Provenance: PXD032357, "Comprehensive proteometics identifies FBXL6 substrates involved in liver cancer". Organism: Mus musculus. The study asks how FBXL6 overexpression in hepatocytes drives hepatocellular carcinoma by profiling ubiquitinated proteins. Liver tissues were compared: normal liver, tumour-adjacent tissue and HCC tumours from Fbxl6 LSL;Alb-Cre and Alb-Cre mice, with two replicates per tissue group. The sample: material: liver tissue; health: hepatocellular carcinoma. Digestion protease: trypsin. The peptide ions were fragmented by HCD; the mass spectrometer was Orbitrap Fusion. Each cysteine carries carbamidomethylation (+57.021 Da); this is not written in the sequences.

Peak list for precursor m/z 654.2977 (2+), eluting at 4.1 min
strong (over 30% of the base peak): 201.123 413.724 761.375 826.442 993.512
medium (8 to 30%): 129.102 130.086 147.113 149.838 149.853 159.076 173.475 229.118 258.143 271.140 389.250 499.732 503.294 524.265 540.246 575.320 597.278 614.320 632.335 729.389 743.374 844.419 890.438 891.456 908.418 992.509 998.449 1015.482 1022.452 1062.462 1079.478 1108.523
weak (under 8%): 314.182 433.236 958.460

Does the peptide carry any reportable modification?
Yes, the following: oxidation on M5 and a diglycine remnant of ubiquitin on K9.

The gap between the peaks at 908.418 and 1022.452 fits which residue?
Spacing 114.034 -> asparagine (N), residue mass 114.043.

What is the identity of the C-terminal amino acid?
The residue is lysine (K).

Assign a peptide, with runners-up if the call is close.
DLGNM(ox)EENK(gg)K
ID confidence: firm, 99%
Runners-up: none in contention

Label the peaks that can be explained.
129.102 is y1-H2O, 130.086 is y1-NH3, 147.113 is y1, 201.123 is a2, 229.118 is b2, 258.143 is a3, 389.250 is y2, 503.294 is y3, 540.246 is y8++, 614.320 is y4-H2O, 632.335 is y4, 743.374 is y5-H2O, 761.375 is y5, 844.419 is y6-CH4SO, 908.418 is y6, 958.460 is y7-CH4SO, 1015.482 is y8-CH4SO, 1022.452 is y7, 1062.462 is y8-NH3, 1079.478 is y8

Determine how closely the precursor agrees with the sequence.
Calculated m/z 654.2984 implies an error of -1.1 ppm.

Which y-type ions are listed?
y1, y2, y3, y4, y5, y6, y7 and y8.

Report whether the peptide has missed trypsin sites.
Missed cleavages: none.

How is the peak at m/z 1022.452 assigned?
The m/z 1022.452 peak is y7, meaning the last 7 residues (NMEENKK), charge 1+.